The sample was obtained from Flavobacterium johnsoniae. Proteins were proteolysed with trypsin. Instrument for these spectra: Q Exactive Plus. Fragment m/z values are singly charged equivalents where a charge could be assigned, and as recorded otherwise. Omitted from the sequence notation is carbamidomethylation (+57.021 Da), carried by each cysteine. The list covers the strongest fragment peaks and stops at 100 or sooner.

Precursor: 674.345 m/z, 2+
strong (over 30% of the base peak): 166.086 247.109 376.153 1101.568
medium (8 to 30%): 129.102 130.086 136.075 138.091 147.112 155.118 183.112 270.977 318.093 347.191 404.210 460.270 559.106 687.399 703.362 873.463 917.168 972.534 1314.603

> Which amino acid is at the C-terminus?
K = lysine.

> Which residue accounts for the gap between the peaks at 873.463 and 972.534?
The observed gap, 99.071, agrees with the residue mass of valine (V), 99.068.

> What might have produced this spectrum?
VM[+15.9949]EVDANLLAEK
Assignment confidence: 99%

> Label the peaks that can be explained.
147.112  y1
347.191  y3
460.270  y4
687.399  y6
873.463  y8
972.534  y9
1101.568  y10
247.109  b2
376.153  b3
129.102  y1-H2O
130.086  y1-NH3
183.112  b2-CH4SO

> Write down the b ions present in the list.
b2 and b3.